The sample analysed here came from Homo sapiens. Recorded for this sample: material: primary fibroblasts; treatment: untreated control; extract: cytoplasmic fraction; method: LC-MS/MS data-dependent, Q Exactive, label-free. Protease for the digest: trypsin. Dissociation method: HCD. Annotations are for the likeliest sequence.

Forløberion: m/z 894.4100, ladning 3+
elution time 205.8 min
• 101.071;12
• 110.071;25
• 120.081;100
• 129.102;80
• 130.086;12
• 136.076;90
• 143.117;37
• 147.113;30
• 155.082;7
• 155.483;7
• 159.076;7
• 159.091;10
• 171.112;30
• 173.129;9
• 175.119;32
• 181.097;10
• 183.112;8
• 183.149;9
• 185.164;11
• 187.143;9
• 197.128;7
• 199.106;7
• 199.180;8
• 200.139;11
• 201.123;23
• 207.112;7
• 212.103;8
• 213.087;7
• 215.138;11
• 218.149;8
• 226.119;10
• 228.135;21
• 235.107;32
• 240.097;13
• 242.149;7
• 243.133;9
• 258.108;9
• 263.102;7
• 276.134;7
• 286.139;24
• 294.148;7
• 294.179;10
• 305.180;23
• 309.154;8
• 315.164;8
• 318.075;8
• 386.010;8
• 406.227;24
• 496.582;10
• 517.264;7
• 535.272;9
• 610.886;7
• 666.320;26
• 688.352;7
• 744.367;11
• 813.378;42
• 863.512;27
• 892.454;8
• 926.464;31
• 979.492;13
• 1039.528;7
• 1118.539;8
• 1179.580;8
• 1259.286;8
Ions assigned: 147.113 -> y1 +K | 218.149 -> y2 +A | 305.180 -> y3 +S | 406.227 -> y4 +T | 535.272 -> y5 +E | 813.378 -> y7 +FM | 926.464 -> y8 +L | 171.112 -> b2 +AV | 286.139 -> b3 +D | 129.102 -> y1-H2O | 130.086 -> y1-NH3 | 200.139 -> y2-H2O | 201.123 -> y2-NH3 | 517.264 -> y5-H2O | 143.117 -> a2 | 159.076 -> int SA | 207.112 -> int YA-CO | 235.107 -> int YA | 240.097 -> int QE-H2O | 258.108 -> int QE | 263.102 -> int DF | 276.134 -> int FQ | 315.164 -> int NSL | 101.071 -> immonium Q | 120.081 -> immonium F | 136.076 -> immonium Y
Candidate: AVDFQEAQSYADDNSLLFMETSAK picked at isotope +1, probability 90%
Modifications: none
Molecular formula: C116H174N28O43S
Matched intensity: 62%
Cleavages seen: 9 of 23
Species: Homo sapiens
Neutral mass: 2680.208 Da (M+1 peak)
Order taken from the database: A1-V2, F4-L16, F18-M19